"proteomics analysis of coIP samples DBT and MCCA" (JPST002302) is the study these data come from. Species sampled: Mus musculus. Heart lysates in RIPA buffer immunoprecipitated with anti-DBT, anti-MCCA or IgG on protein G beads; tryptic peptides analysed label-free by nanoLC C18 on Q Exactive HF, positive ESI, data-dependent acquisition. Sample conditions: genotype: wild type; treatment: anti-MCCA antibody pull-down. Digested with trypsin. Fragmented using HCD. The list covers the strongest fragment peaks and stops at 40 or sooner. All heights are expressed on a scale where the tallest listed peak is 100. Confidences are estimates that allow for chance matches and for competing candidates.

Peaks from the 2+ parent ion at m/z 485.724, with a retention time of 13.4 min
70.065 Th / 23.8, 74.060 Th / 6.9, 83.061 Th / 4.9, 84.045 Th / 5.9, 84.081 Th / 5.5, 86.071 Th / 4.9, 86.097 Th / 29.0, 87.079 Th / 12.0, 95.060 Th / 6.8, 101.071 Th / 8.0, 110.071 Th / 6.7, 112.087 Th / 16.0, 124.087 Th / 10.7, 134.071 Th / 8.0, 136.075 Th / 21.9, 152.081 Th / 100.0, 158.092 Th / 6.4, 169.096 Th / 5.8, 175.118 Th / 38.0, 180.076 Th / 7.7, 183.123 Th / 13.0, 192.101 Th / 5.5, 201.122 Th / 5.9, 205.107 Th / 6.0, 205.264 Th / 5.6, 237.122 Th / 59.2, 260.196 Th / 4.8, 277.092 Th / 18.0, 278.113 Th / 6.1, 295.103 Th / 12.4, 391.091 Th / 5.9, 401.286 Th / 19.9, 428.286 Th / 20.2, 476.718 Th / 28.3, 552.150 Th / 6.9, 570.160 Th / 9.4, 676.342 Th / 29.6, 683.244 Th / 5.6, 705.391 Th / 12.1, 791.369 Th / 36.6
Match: (ac)-HDC(cam)DLLR (very likely, 85%)
Molecular formula: C39H63N13O14S
Intensity explained: 59%
Bond coverage: 5 of 6
Neutral mass: 969.433 Da
Fragment annotation: immonium L/I at 86.097, immonium H at 110.071, immonium R-17 at 112.087, a1 at 152.081, y1-17 at 158.092, y1 at 175.118, b1 at 180.076, b2-18 at 277.092, b2 at 295.103, internal-DC(cam)D at 391.091, y3 at 401.286, precursor-18^2 at 476.718, b4-18 at 552.150, b4 at 570.160, y5 at 676.342, b5 at 683.244, y6 at 791.369